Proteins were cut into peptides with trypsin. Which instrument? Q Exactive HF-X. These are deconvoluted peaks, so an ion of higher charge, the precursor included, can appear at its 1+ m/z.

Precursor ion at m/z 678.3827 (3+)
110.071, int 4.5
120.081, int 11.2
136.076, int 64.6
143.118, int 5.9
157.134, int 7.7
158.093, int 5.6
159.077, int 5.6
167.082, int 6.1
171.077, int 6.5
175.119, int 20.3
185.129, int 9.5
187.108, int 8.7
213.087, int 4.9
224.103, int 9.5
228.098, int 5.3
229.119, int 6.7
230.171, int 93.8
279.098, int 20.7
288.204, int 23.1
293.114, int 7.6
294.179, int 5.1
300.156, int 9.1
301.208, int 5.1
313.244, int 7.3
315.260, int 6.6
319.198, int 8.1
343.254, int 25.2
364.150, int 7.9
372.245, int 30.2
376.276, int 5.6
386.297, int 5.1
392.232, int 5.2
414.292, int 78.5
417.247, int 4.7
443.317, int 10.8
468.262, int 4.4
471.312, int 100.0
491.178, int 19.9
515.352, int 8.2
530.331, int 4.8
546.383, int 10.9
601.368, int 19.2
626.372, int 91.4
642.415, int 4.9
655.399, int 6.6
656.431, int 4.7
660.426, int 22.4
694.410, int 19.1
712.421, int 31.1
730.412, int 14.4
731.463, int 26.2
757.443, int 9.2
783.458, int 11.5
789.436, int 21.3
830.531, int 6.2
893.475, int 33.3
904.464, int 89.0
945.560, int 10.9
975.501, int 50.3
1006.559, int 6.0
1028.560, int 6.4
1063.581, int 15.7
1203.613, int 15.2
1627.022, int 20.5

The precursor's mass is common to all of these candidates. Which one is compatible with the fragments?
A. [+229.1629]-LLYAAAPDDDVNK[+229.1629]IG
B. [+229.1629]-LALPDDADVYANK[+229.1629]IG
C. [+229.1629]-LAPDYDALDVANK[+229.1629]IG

C, peptide [+229.1629]-LAPDYDALDVANK[+229.1629]IG. Count of matched b and y ions: 3 for A, 5 for B and 12 for C.

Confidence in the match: 99%
Ions assigned:
* 136.08 = immonium Y
* 157.13 = internal AL-CO
* 185.13 = internal AL
* 213.09 = internal PD
* 229.12 = internal LD
* 230.17 = whole tag
* 279.10 = internal DY
* 300.16 = internal DAL
* 315.26 = a1
* 343.25 = b1
* 386.30 = a2
* 414.29 = b2
* 491.18 = internal PDYD
* 546.38 = y3
* 626.37 = b4
* 642.42 = y4-H2O
* 656.43 = internal ANK[+229.1629]I
* 660.43 = y4
* 731.46 = y5
* 789.44 = b5
* 830.53 = y6
* 904.46 = b6
* 945.56 = y7
* 975.50 = b7
* 1203.61 = b9